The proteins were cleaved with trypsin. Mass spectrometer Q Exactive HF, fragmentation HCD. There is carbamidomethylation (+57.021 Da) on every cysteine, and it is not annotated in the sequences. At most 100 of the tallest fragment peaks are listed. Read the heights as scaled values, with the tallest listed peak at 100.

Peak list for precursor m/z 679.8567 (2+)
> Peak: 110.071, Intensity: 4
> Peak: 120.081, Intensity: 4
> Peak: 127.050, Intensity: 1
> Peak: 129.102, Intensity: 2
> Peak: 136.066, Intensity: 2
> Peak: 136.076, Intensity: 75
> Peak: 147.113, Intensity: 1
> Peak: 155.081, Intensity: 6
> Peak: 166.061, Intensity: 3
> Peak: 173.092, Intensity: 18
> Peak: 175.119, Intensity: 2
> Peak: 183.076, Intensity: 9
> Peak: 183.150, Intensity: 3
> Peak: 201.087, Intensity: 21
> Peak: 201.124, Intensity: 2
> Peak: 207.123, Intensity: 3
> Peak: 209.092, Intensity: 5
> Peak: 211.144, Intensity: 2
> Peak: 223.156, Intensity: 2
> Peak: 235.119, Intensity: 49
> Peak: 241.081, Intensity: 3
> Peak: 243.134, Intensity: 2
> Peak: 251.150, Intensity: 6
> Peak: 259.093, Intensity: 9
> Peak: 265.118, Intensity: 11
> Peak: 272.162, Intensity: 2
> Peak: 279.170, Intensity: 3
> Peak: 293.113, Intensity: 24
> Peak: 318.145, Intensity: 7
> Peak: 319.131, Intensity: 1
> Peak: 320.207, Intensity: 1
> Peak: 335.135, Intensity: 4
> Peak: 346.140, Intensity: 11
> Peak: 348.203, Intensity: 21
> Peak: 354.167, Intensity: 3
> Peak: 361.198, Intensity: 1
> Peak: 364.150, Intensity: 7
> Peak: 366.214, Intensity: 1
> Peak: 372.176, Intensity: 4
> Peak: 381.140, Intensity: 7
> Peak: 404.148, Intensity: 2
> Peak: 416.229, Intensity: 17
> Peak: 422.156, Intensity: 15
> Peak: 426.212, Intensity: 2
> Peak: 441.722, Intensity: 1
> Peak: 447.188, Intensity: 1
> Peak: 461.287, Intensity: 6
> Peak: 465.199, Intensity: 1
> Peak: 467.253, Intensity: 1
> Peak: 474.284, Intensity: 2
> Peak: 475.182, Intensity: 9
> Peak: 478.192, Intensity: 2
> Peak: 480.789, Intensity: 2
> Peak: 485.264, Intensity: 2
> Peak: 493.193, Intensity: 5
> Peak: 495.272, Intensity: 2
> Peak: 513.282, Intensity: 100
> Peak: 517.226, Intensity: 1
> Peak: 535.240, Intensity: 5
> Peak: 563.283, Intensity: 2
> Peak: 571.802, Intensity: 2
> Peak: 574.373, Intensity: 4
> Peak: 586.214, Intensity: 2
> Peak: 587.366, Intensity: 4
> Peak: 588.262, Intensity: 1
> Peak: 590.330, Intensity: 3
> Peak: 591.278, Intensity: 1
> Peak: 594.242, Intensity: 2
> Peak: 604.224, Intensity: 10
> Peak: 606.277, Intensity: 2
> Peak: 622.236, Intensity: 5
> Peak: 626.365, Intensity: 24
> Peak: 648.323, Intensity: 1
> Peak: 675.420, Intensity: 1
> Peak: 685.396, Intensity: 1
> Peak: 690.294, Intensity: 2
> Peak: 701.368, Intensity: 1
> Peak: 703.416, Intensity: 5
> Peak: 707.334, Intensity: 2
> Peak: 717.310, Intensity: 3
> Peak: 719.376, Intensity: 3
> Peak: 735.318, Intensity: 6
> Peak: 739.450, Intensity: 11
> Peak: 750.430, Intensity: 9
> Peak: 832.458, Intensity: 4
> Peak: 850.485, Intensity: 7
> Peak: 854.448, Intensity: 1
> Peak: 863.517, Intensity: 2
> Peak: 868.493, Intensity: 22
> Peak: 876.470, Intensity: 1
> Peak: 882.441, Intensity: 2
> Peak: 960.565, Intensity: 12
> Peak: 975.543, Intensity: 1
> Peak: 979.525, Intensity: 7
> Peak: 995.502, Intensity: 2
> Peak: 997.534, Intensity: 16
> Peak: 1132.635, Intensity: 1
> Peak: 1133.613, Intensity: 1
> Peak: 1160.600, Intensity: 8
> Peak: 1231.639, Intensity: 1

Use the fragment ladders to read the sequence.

With a charge of 2+, the precursor at m/z 679.8567 amounts to 1357.699 Da as a neutral molecule.

In the y series, reading runs from the C-terminus and begins at water plus a proton (19.018):
y1 175.119: +156.101 = R
y2 361.198: +186.079 = W
y3 474.284: +113.086 = L/I
y4 587.366: +113.082 = L/I
y5 750.430: +163.064 = Y
y6 863.517: +113.087 = L/I
y7 960.565: +97.048 = P
Beyond the last y ion, up to the whole peptide (MH+): 398.14 = a gap of unknown composition

These steps get as far as <398.14>PLYLLWR, leaving the gaps open. L stands for leucine or isoleucine, which have the same mass.

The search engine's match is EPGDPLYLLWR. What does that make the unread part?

The gap of 398.14 is EPGD, calculated 398.144.
Calculated mass 1357.703 Da; observed 1357.699 Da.

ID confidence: 99%
Fragment assignments:
- imm Y, 136.076
- y1, 175.119
- b2-18, 209.092
- y2, 361.198
- b4-18, 381.140
- y3, 474.284
- b5-18, 478.192
- y7^2, 480.789
- y4, 587.366
- b6-18, 591.278
- y5, 750.430
- y6, 863.517
- y7, 960.565